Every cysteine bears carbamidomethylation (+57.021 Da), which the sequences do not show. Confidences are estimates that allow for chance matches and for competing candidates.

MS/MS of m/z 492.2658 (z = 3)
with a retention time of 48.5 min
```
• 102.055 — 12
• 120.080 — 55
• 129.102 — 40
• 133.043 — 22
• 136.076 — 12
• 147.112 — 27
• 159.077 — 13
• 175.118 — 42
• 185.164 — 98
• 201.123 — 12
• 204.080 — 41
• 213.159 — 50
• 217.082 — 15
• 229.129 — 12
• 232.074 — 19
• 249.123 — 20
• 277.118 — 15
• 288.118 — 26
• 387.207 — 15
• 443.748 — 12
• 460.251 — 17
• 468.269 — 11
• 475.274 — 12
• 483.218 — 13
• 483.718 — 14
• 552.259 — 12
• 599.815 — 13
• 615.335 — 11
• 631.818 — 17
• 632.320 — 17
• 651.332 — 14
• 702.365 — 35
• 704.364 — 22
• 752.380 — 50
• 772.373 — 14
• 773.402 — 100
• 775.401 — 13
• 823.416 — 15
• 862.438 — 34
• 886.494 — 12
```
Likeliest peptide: VLSEALSAGSGEAKR
Reliability: strong, 90%
Modifications: none
Explained intensity: 33%
Backbone bonds with an ion: 5 of 14
Protein match: PhnB-like domain-containing protein (RL2996, Q1MEZ0)
Protein's organism: Rhizobium johnstonii
Measured neutral mass: 1473.776 Da
Order taken from the database: V1-L2, S3-L6, G9-K14
Ions assigned: 185.164 a2+; 213.159 b2+; 175.118 y1+; 862.438 y9+; 288.118 internal SEA; 704.364 y7+; 632.320 y13++ isotope; 631.818 y13++; 775.401 y8+; 102.055 imm E

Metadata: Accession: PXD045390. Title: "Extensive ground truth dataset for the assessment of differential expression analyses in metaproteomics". Proteins were subjected to digestion with trypsin. Spectra from Orbitrap Exploris 480, fragmentation method HCD.